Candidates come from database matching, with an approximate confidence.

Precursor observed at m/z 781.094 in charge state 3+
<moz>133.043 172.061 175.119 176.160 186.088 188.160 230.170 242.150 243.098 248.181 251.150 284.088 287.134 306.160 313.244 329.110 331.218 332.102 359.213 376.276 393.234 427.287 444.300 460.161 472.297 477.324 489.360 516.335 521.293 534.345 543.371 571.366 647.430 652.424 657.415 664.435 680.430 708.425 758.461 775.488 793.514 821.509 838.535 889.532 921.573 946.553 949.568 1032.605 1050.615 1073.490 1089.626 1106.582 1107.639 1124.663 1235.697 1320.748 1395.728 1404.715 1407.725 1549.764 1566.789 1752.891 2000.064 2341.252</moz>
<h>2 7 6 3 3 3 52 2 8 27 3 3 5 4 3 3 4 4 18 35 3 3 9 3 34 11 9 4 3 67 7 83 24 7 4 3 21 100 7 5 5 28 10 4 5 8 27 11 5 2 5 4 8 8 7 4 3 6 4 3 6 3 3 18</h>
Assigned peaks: 376.276 = y1 +K(+229.16); 477.324 = y2 +T; 534.345 = y3 +G; 647.430 = y4 +I; 775.488 = y5 +Q; 889.532 = y6 +N; 946.553 = y7 +G; 1106.582 = y8 +C(+57.02); 359.213 = b1 +(+229.16)-E; 472.297 = b2 +I; 571.366 = b3 +V; 708.425 = b4 +H; 821.509 = b5 +L; 949.568 = b6 +Q; 1050.615 = b7 +T; 1107.639 = b8 +G; 1235.697 = b9 +Q; 1395.728 = b10 +C(+57.02); 1566.789 = b12 +GN; 516.335 = y3-H2O; 758.461 = y5-NH3; 1752.891 = y14-H2O; 1032.605 = b7-H2O; 1089.626 = b8-H2O; 1549.764 = b12-NH3; 331.218 = a1; 444.300 = a2; 543.371 = a3; 680.430 = a4; 793.514 = a5; 921.573 = a6; 186.088 = int(GQ); 242.150 = int(LQ); 251.150 = int(HL); 287.134 = int(QTG); 332.102 = int(C(+57.02)GN); 460.161 = int(QC(+57.02)GN); 133.043 = imm. C(cam); 230.170 = cleaved tag
First choice: (+229.16)-EIVHLQTGQC(+57.02)GNQIGTK(+229.16)
Match confidence: 99%
Modifications: a TMT 6/10/11-plex tag on the N-terminus, carbamidomethylation on C10 and a TMT 6/10/11-plex tag on K17; Elemental formula: C94[13C]8H171N27[15N]2O31S; Observed mass: 2340.260 Da; Stretches of unproven order: none

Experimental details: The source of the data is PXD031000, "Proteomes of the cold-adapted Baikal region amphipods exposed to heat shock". Conditions of this sample: organism: Eulimnogammarus cyaneus; material: whole body; mixed conditions: heat shock (24.6 °C, 24 h), control 6 °C before and after exposition, pooled reference. Digestion of the proteins employed trypsin. The mass spectrometer used for acquisition was Q Exactive. Fragments with a clear isotope pattern were recalculated as singly charged ions.